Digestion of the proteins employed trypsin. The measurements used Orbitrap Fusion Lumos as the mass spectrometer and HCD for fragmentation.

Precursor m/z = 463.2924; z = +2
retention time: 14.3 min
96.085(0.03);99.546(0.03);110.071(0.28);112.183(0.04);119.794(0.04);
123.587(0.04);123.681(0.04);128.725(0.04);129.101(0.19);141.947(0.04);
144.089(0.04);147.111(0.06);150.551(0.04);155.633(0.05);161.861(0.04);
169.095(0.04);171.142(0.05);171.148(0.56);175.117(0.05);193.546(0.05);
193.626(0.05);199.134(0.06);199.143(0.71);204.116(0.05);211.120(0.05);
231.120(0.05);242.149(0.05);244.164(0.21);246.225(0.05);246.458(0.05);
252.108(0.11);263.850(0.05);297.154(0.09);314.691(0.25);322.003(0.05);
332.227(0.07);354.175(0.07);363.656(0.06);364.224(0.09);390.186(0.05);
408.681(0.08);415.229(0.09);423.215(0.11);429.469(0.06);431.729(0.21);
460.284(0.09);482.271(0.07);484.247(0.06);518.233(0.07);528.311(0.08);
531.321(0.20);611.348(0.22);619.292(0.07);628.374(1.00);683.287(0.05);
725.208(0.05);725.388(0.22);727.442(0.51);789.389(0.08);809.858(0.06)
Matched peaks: 147.111 = y1, 332.227 = y3, 460.284 = y4, 531.321 = y5, 628.374 = y6, 314.691 = y6 2+, 727.442 = y7, 364.224 = y7 2+, 199.143 = b2, 129.101 = y1-H2O, 611.348 = y6-NH3, 171.148 = a2, 169.095 = int PA, 297.154 = int PAQ, 354.175 = int PAQG, 482.271 = int PAQGK
Best hit: VVVPAQGKK 0.99
Precursor error: -5.8 ppm; Intensity explained: 58%; Cleavages seen: 6 of 8